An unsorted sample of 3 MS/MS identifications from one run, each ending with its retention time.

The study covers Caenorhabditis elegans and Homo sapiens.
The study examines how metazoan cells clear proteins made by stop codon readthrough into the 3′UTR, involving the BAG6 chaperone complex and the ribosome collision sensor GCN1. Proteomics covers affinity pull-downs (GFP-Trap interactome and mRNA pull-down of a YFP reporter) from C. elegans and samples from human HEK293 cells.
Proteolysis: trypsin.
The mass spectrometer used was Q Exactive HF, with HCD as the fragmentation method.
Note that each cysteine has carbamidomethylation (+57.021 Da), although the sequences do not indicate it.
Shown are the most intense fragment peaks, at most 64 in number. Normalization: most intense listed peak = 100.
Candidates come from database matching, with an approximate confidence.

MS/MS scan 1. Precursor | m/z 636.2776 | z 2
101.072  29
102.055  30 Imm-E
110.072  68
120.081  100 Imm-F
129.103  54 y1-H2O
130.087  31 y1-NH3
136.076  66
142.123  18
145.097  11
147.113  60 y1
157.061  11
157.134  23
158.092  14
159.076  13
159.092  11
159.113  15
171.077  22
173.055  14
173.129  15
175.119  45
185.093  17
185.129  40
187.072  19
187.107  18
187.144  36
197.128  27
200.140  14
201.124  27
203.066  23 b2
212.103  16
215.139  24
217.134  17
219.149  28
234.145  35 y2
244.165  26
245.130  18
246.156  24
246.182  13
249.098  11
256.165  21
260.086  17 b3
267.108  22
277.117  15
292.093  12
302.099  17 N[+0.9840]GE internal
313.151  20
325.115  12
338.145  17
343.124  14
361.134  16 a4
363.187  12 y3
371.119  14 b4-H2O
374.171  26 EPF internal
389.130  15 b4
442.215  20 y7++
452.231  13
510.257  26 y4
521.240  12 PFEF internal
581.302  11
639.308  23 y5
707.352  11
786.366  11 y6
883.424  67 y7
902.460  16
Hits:
- SN[+0.9840]GEPFEFESK (prob. 99%)
Eluted at 82.7 min

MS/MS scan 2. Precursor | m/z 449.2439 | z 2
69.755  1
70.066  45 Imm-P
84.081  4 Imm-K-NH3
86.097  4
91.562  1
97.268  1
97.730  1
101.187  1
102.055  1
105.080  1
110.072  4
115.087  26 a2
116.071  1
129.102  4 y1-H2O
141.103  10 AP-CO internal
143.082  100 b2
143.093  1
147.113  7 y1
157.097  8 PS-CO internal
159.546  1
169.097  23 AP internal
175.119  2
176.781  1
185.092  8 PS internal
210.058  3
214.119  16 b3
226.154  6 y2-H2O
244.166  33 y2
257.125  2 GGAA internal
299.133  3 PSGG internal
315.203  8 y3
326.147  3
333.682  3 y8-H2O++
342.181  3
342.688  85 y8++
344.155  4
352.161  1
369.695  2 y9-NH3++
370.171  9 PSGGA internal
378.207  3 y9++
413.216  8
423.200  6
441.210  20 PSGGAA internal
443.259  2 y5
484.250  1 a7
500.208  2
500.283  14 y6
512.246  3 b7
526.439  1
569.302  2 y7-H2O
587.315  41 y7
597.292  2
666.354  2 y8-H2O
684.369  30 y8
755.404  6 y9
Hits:
- AAAPSGGAAPK (prob. 99%)
Eluted at 13.9 min

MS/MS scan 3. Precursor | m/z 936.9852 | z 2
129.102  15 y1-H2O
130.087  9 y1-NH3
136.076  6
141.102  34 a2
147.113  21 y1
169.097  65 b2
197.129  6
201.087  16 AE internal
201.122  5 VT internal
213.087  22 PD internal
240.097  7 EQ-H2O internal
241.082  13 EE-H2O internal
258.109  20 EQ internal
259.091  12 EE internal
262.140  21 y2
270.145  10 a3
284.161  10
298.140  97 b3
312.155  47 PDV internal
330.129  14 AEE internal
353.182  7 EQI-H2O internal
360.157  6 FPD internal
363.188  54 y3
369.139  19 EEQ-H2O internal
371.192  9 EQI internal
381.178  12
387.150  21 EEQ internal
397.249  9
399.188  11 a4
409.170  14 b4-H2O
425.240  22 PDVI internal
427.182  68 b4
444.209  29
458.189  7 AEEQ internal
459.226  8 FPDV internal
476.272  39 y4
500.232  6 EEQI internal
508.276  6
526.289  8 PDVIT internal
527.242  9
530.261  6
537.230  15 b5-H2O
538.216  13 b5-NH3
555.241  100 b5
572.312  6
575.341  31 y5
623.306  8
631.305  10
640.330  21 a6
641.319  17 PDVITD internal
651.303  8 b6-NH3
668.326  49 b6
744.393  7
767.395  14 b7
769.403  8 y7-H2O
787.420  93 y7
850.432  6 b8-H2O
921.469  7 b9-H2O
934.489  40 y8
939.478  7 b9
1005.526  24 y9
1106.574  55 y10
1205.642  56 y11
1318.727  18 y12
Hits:
- PAEEQIVTAFPDVITDK (prob. 99%)
Eluted at 140.7 min